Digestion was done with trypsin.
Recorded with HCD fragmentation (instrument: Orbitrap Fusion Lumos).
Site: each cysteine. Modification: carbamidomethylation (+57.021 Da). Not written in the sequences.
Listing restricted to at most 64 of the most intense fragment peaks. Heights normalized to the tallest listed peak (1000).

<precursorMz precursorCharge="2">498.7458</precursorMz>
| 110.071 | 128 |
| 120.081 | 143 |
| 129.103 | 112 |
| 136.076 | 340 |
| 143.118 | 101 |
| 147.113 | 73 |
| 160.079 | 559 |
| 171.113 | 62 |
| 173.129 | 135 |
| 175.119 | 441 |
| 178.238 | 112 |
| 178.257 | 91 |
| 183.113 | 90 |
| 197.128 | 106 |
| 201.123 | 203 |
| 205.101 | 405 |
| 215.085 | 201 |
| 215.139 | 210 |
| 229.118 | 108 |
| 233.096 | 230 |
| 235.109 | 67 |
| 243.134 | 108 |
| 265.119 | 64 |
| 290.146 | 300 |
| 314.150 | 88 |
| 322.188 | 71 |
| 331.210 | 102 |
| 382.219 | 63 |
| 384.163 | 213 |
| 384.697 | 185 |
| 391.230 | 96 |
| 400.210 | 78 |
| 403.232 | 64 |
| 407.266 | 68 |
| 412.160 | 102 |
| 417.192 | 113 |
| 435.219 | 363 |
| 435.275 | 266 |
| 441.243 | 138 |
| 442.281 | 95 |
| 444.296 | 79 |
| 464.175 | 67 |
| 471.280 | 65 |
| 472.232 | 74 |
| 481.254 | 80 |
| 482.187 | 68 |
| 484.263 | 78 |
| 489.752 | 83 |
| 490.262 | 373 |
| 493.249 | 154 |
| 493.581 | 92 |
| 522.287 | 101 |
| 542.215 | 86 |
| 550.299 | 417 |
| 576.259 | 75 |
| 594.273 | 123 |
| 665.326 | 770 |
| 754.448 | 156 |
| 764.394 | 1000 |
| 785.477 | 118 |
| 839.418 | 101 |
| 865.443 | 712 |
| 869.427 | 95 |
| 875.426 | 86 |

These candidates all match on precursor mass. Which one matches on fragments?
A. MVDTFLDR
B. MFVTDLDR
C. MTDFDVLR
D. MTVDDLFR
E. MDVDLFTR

Which one? D, MTVDDLFR.

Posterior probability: 99%
Peak annotations:
175.12  y1 +R
322.19  y2 +F
435.28  y3 +L
550.30  y4 +D
665.33  y5 +D
764.39  y6 +V
865.44  y7 +T
233.10  b2 +MT
215.09  b2-H2O
314.15  b3-H2O
205.10  a2
173.13  int TV-CO
183.11  int TV-H2O
201.12  int TV
229.12  int DL
120.08  immonium F